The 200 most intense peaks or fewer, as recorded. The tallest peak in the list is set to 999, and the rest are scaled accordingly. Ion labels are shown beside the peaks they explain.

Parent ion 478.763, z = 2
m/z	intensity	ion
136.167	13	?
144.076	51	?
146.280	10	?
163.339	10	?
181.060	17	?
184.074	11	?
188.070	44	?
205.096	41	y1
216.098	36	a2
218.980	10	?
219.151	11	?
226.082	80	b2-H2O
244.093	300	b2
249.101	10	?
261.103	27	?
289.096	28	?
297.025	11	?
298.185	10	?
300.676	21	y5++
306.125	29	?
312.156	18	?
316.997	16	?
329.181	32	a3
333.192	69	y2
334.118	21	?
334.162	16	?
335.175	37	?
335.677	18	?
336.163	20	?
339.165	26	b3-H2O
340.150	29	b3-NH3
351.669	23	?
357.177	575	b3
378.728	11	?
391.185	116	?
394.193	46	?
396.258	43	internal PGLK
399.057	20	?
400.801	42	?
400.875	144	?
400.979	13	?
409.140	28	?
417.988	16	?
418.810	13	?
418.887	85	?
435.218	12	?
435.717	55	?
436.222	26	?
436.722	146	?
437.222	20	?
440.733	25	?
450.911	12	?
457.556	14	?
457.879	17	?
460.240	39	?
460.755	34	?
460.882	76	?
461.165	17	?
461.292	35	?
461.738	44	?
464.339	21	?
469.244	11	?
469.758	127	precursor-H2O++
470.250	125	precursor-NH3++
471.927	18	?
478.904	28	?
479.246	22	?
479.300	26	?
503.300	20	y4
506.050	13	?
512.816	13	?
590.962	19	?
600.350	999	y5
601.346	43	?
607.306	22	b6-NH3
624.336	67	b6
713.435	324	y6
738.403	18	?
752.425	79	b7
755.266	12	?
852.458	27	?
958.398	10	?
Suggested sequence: NELPGLKW
Assignment confidence: 99%
Alternatives: -
Mods: none; Elemental formula: C45H69N11O12; Monoisotopic mass: 955.5127 Da; Backbone bonds with an ion: 5 of 7; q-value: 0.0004; Protein: RNA cytosine C(5)-methyltransferase NSUN2 (NSUN2, Q08J23); Position in protein: 350-357; Stretches of unproven order: N1-E2, G5-L6

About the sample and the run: The sample material stems from Homo sapiens. Sample conditions: material: peripheral blood mononuclear cells; clinical group: acute myeloid leukemia; extract: HLA-bound peptides (immunoprecipitation). The peptides were analyzed without enzymatic digestion. Note that fragmentation was by CID.